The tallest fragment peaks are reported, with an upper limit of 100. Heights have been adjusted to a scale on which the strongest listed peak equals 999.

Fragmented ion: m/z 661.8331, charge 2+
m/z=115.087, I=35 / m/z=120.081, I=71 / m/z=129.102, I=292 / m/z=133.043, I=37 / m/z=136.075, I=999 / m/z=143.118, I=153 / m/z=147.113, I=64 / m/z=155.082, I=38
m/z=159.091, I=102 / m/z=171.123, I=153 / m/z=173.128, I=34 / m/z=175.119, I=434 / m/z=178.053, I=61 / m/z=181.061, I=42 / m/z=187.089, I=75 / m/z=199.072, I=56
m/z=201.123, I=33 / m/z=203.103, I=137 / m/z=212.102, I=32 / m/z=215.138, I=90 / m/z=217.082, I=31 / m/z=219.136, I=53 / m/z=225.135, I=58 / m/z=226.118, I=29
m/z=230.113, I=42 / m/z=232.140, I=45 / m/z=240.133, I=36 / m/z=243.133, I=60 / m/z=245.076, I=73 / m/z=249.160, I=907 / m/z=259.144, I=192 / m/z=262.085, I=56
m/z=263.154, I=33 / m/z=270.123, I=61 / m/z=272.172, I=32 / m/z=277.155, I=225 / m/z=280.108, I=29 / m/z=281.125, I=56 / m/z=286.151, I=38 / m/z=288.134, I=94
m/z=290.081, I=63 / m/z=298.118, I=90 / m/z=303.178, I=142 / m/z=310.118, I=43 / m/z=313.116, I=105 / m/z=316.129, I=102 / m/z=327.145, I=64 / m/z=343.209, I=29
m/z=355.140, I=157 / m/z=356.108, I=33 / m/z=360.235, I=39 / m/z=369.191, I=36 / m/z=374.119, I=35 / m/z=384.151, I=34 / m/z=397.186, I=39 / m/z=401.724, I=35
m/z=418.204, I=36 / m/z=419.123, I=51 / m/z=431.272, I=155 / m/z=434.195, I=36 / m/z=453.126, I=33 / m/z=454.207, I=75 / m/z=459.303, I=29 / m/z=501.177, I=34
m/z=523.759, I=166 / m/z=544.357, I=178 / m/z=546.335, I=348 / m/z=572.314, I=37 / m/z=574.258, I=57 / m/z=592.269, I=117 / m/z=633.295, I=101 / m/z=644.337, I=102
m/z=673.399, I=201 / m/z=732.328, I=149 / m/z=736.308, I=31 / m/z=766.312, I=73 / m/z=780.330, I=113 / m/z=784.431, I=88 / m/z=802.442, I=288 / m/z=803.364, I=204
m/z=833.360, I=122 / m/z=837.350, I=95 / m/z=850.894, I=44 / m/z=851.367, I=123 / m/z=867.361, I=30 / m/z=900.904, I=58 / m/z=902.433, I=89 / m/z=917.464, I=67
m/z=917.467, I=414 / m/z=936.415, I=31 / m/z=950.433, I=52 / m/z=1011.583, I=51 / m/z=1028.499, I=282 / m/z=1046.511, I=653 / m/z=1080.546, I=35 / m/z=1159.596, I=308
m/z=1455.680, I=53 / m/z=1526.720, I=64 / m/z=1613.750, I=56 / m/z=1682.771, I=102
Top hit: YLEDEELKQR, 99%
PTMs: none | Molecular formula: C57H91N15O21 | Calculated mass: 1321.6514 Da | Share of listed intensity explained: 52% | Bond coverage: 9 of 9 | Precursor neutral mass: 1321.652 Da | Order not fixed by the main ion series: none
Peak assignments:
m/z 175.119: y1
m/z 303.178: y2
m/z 431.272: y3
m/z 544.357: y4
m/z 673.399: y5
m/z 802.442: y6
m/z 401.724: y6^2+
m/z 917.467: y7
m/z 1046.511: y8
m/z 523.759: y8^2+
m/z 1159.596: y9
m/z 277.155: b2
m/z 286.151: y2-NH3
m/z 784.431: y6-H2O
m/z 1028.499: y8-H2O
m/z 259.144: b2-H2O
m/z 249.160: a2
m/z 215.138: LE-CO internal
m/z 217.082: ED-CO internal
m/z 243.133: LE internal
m/z 245.076: ED internal
m/z 356.108: EDE-H2O internal
m/z 374.119: EDE internal
m/z 136.075: imm(Y)

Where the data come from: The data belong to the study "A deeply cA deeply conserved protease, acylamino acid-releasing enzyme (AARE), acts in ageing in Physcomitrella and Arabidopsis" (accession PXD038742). Protein cleavage by trypsin. Measured on Q Exactive.